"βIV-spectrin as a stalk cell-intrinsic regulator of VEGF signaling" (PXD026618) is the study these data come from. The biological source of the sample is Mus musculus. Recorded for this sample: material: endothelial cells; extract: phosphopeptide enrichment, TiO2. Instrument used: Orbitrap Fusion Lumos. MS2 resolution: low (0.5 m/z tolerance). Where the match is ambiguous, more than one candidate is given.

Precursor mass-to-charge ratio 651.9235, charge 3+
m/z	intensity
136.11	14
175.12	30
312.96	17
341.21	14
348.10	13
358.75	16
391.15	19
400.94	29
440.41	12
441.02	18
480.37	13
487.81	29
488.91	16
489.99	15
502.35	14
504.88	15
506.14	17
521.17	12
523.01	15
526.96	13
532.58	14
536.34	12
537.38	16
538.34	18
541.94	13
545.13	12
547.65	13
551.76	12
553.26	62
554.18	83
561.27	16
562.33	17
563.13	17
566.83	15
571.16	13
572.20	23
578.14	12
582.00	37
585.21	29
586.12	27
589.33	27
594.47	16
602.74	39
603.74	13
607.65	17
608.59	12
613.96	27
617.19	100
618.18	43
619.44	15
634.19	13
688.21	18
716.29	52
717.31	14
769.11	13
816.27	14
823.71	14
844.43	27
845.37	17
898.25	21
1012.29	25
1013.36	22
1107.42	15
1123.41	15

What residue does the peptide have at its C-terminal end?
R, that is, arginine.

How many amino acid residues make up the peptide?
It contains 16 residues.

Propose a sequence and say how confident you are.
REDSEVQNES(ph)DGHTDR [strong, 90%]; else REDSEVQNESDGHT(ph)DR [very weak, 5%]

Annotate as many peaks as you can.
| m/z | ion |
|---|---|
| 175.12 | y_1 |
| 358.75 | b_6²⁺ |
| 391.15 | y_3 |
| 585.21 | y_5 |
| 617.19 | b_5 |
| 618.18 | b_5 iso1 |
| 716.29 | b_6 |
| 717.31 | b_6 iso1 |
| 844.43 | b_7 |
| 845.37 | b_7 iso1 |

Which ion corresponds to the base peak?
Peak at m/z 617.19, assigned b_5: the first 5 residues (REDSE), charge 1+.